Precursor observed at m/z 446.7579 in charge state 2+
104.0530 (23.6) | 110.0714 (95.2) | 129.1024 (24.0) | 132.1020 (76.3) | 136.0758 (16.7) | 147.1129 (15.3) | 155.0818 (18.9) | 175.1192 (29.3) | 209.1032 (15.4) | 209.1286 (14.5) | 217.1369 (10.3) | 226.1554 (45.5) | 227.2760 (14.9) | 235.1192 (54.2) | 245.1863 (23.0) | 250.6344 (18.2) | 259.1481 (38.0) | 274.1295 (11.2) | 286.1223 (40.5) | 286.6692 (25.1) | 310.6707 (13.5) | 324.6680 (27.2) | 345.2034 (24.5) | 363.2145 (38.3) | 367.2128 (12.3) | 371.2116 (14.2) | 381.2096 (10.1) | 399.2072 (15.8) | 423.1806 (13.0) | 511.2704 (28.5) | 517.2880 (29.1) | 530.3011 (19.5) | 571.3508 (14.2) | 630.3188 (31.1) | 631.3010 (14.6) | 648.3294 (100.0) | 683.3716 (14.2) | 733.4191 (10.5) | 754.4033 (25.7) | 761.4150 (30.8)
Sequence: KPHPGMLL
Conf.: weak, 45%
Other possibilities: KPHPGMLI (weak, 45%)
Observed mass: 891.501 Da
Assignments (best match): Imm-M (104.0530), Imm-H (110.0714), y(1) (132.1020), int. PG (155.0818), b(2)-NH3 (209.1286), b(2) (226.1554), int. PH (235.1192), y(2) (245.1863), b(5)-NH3++ (250.6344), b(5)++ (259.1481), int. PGM (286.1223), b(6)++ (324.6680), b(3)-H2O (345.2034), b(3) (363.2145), b(7)++ (381.2096), int. PGML (399.2072), int. HPGM (423.1806), b(5) (517.2880), y(5) (530.3011), b(6)-H2O (630.3188), b(6)-NH3 (631.3010), b(6) (648.3294), a(7) (733.4191), b(7) (761.4150)

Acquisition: The protease used was trypsin. The spectra were recorded with HCD fragmentation.